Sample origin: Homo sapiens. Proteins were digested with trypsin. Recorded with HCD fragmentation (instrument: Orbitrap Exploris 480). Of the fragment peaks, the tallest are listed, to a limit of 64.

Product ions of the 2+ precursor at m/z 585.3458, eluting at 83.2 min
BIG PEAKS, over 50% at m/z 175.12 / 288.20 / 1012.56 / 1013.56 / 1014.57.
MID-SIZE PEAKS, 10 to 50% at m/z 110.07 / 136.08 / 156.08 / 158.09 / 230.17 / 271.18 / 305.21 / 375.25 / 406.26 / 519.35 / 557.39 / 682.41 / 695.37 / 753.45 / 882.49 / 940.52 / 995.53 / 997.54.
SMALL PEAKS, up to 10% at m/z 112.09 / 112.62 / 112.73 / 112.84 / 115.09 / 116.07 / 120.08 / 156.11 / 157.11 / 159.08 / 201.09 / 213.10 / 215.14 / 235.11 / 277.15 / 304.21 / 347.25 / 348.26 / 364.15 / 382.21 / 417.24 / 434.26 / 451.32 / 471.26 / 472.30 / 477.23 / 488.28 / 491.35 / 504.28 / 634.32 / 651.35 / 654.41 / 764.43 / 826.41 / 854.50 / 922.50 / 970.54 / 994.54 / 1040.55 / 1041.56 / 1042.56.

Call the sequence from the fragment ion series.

Taking the precursor at m/z 585.3458 with its charge of 2+, we get a neutral mass of 1168.677 Da.

Take water plus a proton (19.018) as the start and read the y series from the C-terminus:
y1 175.12: +156.10 = R
y2 288.20: +113.08 = L/I
y3 417.24: +129.04 = E
y4 488.28: +71.04 = A
y5 651.35: +163.07 = Y
y6 764.43: +113.08 = L/I
What remains between the final y ion and the whole peptide (MH+)? 405.25 = T with the terminal +304.21

Reading from the N-terminal end, the b series starts at a proton (1.007):
b1 406.26: +405.25 = T with the terminal +304.21
b2 519.35: +113.09 = L/I
b3 682.41: +163.06 = Y
b4 753.45: +71.04 = A
b5 882.49: +129.04 = E
Delta (MH+ - H2O - last b): 269.18 = a gap consistent with L/I + R

The peptide assignment is (tmtpro)-TLYAELR, for which the calculated mass is 1168.678 Da. The ladders do not distinguish L from I.

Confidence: confident
Annotation: imm R-NH3 at 112.09, imm Y at 136.08, y1-H2O at 157.11, y1-NH3 at 158.09, y1 at 175.12, y2-NH3 at 271.18, y2 at 288.20, cleaved tag at 305.21, internal-YAE at 364.15, b1 at 406.26, y3 at 417.24, y4-NH3 at 471.26, internal-LYAE at 477.23, y4 at 488.28, a2 at 491.35, b2 at 519.35, y5-NH3 at 634.32, y5 at 651.35, a3 at 654.41, b3 at 682.41, b4 at 753.45, y6 at 764.43, a5 at 854.50, b5 at 882.49